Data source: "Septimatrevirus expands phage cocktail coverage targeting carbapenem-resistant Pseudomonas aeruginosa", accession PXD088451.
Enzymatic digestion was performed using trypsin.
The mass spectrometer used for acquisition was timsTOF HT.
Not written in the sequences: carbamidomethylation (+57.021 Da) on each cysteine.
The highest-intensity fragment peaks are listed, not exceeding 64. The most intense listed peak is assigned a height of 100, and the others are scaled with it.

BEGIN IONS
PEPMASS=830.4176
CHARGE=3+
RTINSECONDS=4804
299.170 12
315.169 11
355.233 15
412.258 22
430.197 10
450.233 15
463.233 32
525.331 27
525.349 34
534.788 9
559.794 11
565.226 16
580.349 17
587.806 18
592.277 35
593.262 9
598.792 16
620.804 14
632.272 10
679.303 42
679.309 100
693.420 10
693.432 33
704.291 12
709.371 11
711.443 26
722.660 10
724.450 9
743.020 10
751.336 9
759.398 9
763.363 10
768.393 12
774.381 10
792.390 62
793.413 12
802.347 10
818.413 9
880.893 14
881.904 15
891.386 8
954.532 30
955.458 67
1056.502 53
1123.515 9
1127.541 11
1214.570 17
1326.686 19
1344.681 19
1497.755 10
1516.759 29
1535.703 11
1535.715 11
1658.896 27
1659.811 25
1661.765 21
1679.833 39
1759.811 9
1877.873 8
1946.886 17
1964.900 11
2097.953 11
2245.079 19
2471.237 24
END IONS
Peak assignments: [(299.170, "int(LQG)"), (315.169, "y3-NH3"), (355.233, "b3"), (412.258, "b4"), (463.233, "y4"), (525.331, "b5"), (592.277, "y5"), (598.792, "y11-H2O++"), (679.309, "y6"), (693.432, "b7-H2O"), (711.443, "b7"), (774.381, "y7-H2O"), (792.390, "y7"), (880.893, "y17-H2O++"), (954.532, "b10"), (955.458, "y8"), (1056.502, "y9"), (1123.515, "y22-NH3++"), (1127.541, "y10"), (1214.570, "y11"), (1344.681, "b14-H2O"), (1516.759, "b16-H2O"), (1535.703, "y14"), (1679.833, "b17-H2O"), (1877.873, "y18"), (1946.886, "y19-H2O"), (1964.900, "y19"), (2245.079, "y22-H2O")]
Possible identities:
  LLQGLSVGGEYGTSATYLSEMANK (confidence 99%)
Precursor error: +6.2 ppm | Share of listed intensity explained: 59% | Backbone bonds with an ion: 14 of 23 | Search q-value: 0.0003